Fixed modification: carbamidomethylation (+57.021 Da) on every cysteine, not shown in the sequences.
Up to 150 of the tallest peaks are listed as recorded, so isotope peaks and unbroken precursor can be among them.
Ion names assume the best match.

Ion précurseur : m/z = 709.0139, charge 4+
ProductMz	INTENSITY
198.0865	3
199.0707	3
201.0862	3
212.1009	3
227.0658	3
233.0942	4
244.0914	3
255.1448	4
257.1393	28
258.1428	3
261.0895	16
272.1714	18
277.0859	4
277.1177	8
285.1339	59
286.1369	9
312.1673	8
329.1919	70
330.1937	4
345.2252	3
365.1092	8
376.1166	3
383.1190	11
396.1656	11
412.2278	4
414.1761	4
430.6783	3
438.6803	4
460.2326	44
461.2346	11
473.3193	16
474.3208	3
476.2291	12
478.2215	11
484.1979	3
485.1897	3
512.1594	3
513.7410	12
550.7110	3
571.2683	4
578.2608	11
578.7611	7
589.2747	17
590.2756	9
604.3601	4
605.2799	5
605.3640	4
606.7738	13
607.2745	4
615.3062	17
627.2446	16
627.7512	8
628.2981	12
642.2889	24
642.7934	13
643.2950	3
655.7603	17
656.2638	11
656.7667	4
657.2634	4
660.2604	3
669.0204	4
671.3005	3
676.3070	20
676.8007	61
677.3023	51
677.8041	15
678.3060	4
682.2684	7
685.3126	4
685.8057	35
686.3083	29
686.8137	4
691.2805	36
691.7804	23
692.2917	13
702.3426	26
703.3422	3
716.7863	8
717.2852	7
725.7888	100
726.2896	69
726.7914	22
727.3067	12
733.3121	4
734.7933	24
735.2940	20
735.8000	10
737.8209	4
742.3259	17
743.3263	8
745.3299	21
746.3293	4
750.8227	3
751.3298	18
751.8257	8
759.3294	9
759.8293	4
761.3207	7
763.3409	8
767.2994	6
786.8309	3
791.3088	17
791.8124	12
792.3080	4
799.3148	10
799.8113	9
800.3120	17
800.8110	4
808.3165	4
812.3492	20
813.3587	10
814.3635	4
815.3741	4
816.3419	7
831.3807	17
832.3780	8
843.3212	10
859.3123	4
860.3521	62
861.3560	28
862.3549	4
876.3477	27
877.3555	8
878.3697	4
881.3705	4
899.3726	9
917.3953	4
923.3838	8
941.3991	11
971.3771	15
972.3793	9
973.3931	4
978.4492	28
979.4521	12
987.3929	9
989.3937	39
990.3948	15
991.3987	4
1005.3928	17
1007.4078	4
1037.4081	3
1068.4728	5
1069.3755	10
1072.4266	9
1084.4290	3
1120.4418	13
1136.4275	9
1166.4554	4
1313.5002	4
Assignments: 272.1714 is y2+ +PR | 329.1919 is y3+ +G | 460.2326 is y4+ +M | 589.2747 is y5+ +E | 676.3070 is y6+ +S | 285.1339 is b2+ +HF | 414.1761 is b3+ +E | 815.3741 is b7+ | 627.2446 is b11++ | 655.7603 is b12++ +G | 691.2805 is b13++ +A | 734.7933 is b14++ +S | 808.3165 is b15++ +M(+15.99) | 255.1448 is y2-NH3+ | 312.1673 is y3-NH3+ | 571.2683 is y5-H2O+ | 745.3299 is y7-H3PO4+ | 860.3521 is y8-H3PO4+ | 430.6783 is y8-H3PO4++ | 989.3937 is y9-H3PO4+ | 1120.4418 is y10-H3PO4+ | 396.1656 is b3-H2O+ | 478.2215 is b9-H3PO4++ | 513.7410 is b10-H3PO4++ | 578.2608 is b11-H3PO4++ | 606.7738 is b12-H3PO4++ | 642.2889 is b13-H3PO4++ | 682.2684 is b13-H2O++ | 685.8057 is b14-H3PO4++ | 725.7888 is b14-H2O++ | 759.3294 is b15-H3PO4++ | 257.1393 is a2+ | 201.0862 is int(AE) | 233.0942 is int(ME-CO) | 261.0895 is int(ME) | 277.1177 is int(FE) | 376.1166 is int(MED) | 258.1428 is a2+ isotope | 286.1369 is b2+ isotope | 330.1937 is y3+ isotope | 461.2346 is y4+ isotope | 578.7611 is b11-H3PO4++ isotope | 590.2756 is y5+ isotope | 607.2745 is b12-H3PO4++ isotope | 627.7512 is b11++ isotope | 642.7934 is b13-H3PO4++ isotope | 643.2950 is b13-H3PO4++ 2nd isotope | 656.2638 is b12++ isotope | 656.7667 is b12++ 2nd isotope | 657.2634 is b12++ 3rd isotope | 686.3083 is b14-H3PO4++ isotope | 686.8137 is b14-H3PO4++ 2nd isotope | 691.7804 is b13++ isotope | 692.2917 is b13++ 2nd isotope | 726.2896 is b14-H2O++ isotope | 726.7914 is b14-H2O++ 2nd isotope | 735.2940 is b14++ isotope | 735.8000 is b14++ 2nd isotope | 746.3293 is y7-H3PO4+ isotope | 759.8293 is b15-H3PO4++ isotope | 861.3560 is y8-H3PO4+ isotope | 862.3549 is y8-H3PO4+ 2nd isotope | 990.3948 is y9-H3PO4+ isotope | 991.3987 is y9-H3PO4+ 2nd isotope
Proposed peptides:
1. HFESTGRAS(+79.97)AEGASM(+15.99)MEDS(+79.97)SEMGPR, 75%
2. HFES(+79.97)TGRASAEGASM(+15.99)MEDS(+79.97)SEMGPR, 20%

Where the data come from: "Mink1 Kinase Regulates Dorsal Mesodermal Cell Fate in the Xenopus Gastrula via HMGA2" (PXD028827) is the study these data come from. This sample is of Xenopus tropicalis origin. Sample conditions: material: whole embryo lysate, soluble fraction; genotype: wild type; treatment: uninjected control; time: stage 11.5. For these measurements the instrument was LTQ Orbitrap Elite.